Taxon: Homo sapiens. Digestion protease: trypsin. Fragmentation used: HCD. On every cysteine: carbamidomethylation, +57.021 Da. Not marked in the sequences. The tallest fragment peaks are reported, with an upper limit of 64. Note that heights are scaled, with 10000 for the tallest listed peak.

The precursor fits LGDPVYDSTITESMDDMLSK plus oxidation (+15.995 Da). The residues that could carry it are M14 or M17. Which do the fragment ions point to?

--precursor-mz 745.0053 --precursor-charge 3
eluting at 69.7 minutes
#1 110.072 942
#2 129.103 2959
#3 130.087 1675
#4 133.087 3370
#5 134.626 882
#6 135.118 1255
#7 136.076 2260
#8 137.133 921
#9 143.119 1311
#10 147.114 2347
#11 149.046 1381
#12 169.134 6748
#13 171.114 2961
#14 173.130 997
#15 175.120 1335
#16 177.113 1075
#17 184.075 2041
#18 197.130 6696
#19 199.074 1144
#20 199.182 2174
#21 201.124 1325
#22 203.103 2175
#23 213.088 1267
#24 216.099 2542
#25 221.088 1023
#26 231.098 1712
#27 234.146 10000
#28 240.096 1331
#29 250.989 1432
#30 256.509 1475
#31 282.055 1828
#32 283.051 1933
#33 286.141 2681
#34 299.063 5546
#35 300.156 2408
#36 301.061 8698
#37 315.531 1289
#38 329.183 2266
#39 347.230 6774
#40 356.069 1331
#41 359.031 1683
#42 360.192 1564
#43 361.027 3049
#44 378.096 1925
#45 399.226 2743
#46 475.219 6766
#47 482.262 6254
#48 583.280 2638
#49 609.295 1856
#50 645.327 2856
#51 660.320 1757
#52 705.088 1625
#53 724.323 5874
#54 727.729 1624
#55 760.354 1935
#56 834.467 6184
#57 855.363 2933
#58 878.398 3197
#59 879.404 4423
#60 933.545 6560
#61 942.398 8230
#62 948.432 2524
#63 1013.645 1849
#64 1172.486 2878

Placement on M17 fits y5+ at 609.295 and y6+ at 724.323; placement on M14 does not. The residue carrying it is M17: LGDPVYDSTITESMDDM[Oxidation]LSK.

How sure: 0.99
Fragment matches: 129.103 y1-H2O+, 130.087 y1-NH3+, 136.076 immonium Y, 143.119 a2+, 147.114 y1+, 171.114 b2+, 234.146 y2+, 286.141 b3+, 347.230 y3+, 360.192 internal PVY, 378.096 internal DDM[Oxidation], 475.219 internal DPVY, 482.262 b5+, 609.295 y5+, 645.327 b6+, 660.320 y6-CH4SO+, 724.323 y6+, 760.354 b7+, 855.363 y7+, 878.398 y8-CH4SO+, 942.398 y8+, 948.432 b9+, 1172.486 y10+